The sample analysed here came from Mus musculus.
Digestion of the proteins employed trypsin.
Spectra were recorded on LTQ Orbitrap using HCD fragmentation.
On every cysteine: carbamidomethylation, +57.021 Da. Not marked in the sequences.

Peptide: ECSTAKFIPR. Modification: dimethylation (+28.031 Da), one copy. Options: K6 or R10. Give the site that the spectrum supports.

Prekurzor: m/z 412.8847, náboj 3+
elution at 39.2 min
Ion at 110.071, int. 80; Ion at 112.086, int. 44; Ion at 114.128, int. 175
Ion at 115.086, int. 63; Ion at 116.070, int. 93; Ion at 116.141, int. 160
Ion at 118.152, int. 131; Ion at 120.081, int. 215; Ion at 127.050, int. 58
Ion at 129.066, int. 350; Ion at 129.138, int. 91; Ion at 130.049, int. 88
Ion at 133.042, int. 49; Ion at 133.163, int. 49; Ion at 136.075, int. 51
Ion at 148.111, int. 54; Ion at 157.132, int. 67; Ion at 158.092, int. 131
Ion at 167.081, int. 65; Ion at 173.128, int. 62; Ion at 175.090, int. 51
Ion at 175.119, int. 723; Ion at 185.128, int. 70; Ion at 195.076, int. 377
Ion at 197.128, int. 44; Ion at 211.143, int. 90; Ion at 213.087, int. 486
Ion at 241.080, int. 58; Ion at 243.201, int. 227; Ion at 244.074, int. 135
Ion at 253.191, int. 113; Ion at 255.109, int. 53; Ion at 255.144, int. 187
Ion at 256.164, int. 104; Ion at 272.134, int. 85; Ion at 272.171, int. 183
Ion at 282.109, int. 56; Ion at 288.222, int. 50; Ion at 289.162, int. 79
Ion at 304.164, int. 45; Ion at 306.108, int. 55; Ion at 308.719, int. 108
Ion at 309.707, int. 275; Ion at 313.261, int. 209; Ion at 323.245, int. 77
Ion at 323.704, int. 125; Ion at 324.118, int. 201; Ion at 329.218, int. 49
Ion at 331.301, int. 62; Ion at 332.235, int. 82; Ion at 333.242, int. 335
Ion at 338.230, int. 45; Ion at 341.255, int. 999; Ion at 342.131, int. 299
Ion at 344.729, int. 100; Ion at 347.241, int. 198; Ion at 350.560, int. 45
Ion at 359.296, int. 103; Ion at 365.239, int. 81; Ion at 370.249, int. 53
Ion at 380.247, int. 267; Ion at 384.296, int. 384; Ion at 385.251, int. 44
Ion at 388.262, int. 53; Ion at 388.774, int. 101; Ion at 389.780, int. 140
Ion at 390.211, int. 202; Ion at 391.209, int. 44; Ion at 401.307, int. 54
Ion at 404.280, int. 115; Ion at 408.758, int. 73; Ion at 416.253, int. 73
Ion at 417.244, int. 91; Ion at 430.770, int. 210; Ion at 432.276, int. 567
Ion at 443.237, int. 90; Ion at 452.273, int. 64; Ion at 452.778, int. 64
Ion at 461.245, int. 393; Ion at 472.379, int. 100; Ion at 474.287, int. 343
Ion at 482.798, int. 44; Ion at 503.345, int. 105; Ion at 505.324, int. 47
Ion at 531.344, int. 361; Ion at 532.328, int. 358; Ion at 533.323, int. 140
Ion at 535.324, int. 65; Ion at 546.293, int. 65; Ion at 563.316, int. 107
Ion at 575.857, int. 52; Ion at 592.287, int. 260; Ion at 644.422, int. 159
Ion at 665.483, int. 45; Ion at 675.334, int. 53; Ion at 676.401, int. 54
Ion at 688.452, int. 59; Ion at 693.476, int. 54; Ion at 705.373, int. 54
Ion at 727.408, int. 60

Assigned site K6: ECSTAK[Dimethyl]FIPR. Judged by y1 at 175.119, y3 at 385.251 and y4 at 532.328, the fit is to K6 and not to R10.

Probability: 90%
Peak annotations: imm(R-NH3) (112.086) | imm(F) (120.081) | imm(C(cam)) (133.042) | y1-NH3 (158.092) | y1 (175.119) | y2-NH3 (255.144) | y2 (272.171) | y5^2 (344.729) | y6^2 (380.247) | y3 (385.251) | y7^2 (430.770) | y8^2 (474.287) | y4 (532.328) | y5 (688.452)